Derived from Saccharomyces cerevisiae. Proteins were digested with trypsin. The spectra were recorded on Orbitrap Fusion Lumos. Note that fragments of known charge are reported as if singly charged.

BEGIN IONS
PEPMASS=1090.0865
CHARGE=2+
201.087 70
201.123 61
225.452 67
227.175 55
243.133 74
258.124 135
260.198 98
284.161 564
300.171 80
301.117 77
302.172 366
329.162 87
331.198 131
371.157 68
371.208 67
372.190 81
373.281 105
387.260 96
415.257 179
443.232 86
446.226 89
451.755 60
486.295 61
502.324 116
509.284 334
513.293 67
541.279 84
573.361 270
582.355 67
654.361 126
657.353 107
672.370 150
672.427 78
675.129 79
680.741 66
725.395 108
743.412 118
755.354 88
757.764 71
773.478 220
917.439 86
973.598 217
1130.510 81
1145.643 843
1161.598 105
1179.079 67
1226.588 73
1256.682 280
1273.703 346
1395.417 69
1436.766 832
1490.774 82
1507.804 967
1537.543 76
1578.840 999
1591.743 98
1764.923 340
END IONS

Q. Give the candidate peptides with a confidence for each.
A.
* TSLLWAAYQGDSLTVAELLK	confident

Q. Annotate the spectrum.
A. 260.198 -> y2 | 373.281 -> y3 | 502.324 -> y4 | 573.361 -> y5 | 672.427 -> y6 | 773.478 -> y7 | 973.598 -> y9 | 1145.643 -> y11 | 1273.703 -> y12 | 1436.766 -> y13 | 1507.804 -> y14 | 1578.840 -> y15 | 1764.923 -> y16 | 302.172 -> b3 | 415.257 -> b4 | 672.370 -> b6 | 743.412 -> b7 | 1256.682 -> y12-NH3 | 1490.774 -> y14-NH3 | 284.161 -> b3-H2O | 654.361 -> b6-H2O | 725.395 -> b7-H2O | 387.260 -> a4 | 201.087 -> int AE | 201.123 -> int SL | 227.175 -> int LL | 243.133 -> int EL | 258.124 -> int WA | 300.171 -> int LW | 301.117 -> int QGD | 329.162 -> int WAA | 371.208 -> int LWA

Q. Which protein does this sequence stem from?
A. Palmitoyltransferase AKR1 (AKR1, P39010), residues 216 to 235.

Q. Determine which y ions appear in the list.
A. y2, y3, y4, y5, y6, y7, y9, y11, y12, y13, y14, y15 and y16.